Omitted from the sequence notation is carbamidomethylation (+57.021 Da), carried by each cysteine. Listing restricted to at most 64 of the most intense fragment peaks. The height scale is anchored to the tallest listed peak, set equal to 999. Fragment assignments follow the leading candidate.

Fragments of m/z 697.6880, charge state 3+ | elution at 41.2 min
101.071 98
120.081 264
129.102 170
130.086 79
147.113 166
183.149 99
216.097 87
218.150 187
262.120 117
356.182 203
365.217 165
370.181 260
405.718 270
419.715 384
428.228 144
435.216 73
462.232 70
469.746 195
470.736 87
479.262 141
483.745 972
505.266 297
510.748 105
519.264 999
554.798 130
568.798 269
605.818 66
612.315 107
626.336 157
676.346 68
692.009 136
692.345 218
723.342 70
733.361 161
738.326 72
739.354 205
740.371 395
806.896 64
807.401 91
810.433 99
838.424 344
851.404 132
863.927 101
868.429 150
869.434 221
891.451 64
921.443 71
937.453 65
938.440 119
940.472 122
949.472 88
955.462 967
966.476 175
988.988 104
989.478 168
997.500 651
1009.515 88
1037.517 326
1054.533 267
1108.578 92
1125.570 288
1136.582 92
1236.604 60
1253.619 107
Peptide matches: no reliable match
Precursor neutral mass: 2090.042 Da

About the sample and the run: Sample details: run type: standard; material: synthetic tryptic peptide pool. For these measurements the instrument was Orbitrap Fusion ETD and fragmentation was done by HCD. The peptides are synthetic standards.